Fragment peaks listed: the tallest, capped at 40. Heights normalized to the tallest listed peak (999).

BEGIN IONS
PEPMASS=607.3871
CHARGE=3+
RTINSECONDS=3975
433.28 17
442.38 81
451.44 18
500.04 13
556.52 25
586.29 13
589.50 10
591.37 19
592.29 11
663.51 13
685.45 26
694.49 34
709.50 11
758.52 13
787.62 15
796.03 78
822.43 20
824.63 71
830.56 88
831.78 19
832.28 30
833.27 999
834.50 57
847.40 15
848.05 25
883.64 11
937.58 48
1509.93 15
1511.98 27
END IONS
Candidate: (tmtpro)-QYLLDK(tmtpro)K(tmtpro)
Estimated probability: 90%
Other contenders: none
Mods: a TMTpro tag on the N-terminus, a TMTpro tag on K6 and a TMTpro tag on K7
Molecular formula: C66[13C]21H145N13[15N]6O21
Calculated mass: 1819.1389 Da
Error: +0.3 ppm
Bonds covered: 4 of 6
Protein: Gamma-crystallin S (Crygs, O35486)
Species: Mus musculus
Precursor neutral mass: 1819.139 Da
Residues the ladder does not order: Y2-L3
Assigned peaks:
m/z 442.38: y2++
m/z 556.52: y4++
m/z 694.49: y6++
m/z 822.43: b4
m/z 937.58: b5

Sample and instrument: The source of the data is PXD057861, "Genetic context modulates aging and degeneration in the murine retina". Taxon: Mus musculus. Proteins were proteolysed with trypsin. Peptides were fragmented with CID and the spectra were recorded on Orbitrap Eclipse. Expect fragment mass errors of up to 0.5 m/z.